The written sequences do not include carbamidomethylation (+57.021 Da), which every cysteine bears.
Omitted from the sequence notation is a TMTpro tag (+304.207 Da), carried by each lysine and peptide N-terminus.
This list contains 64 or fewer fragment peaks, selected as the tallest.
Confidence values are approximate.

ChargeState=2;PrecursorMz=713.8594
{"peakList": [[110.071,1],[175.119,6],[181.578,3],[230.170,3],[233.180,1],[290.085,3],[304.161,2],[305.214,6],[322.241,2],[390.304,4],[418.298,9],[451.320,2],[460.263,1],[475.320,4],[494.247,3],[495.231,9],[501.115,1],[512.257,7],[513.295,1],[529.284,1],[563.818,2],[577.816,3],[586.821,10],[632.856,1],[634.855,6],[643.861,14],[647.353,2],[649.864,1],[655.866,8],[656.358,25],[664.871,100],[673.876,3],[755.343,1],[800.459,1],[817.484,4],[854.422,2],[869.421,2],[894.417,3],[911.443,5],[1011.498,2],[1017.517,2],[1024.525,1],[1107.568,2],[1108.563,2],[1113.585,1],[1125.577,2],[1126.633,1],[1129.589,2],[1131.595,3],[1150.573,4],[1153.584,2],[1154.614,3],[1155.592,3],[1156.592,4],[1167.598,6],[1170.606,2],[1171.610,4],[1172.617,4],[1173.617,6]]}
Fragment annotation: y1 = 175.12; y2 = 304.16; y3 = 460.26; b1 = 418.30; b2 = 475.32; b7 = 800.46; y4-H3PO4 = 529.28; y9-H3PO4 = 854.42; y10-H3PO4 = 911.44; b9-H3PO4 2+ = 513.30; b10-H3PO4 = 1154.61; b10-H3PO4 2+ = 577.82; a1 = 390.30; p-H3PO4 2+ = 664.87; intact tag = 305.21
Rank 1: LGPGGGGS[Phospho]RER (prob. 99%)
Mods: phosphorylation on S8
Elemental formula: C49[13C]7H97N18[15N]2O21P
Theoretical neutral mass: 1425.7050 Da
Mass error: -0.5 ppm
Matched intensity: 47%
Bond coverage: 6 of 10
Source protein: Transmembrane protein 11, mitochondrial (Tmem11, Q8BK08)
Protein's organism: Mus musculus
Precursor neutral mass: 1425.704 Da

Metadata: The sample is from Mus musculus. The study asks how the Parkinson's disease-linked LRRK2 G2019S variant, and a kinase-dead D1994A mutant, change LRRK2 substrate phosphorylation in mouse bone marrow-derived macrophages after lysosomal damage. Wild-type and mutant macrophages, untreated or treated with LLOMe, were compared by TMTpro 16-plex proteomics and phosphoproteomics with four replicates per condition. Recorded for this sample: material: bone marrow-derived macrophages. Peptides were produced with trypsin as the protease. The instrument in this experiment was Orbitrap Eclipse; ions were fragmented by HCD.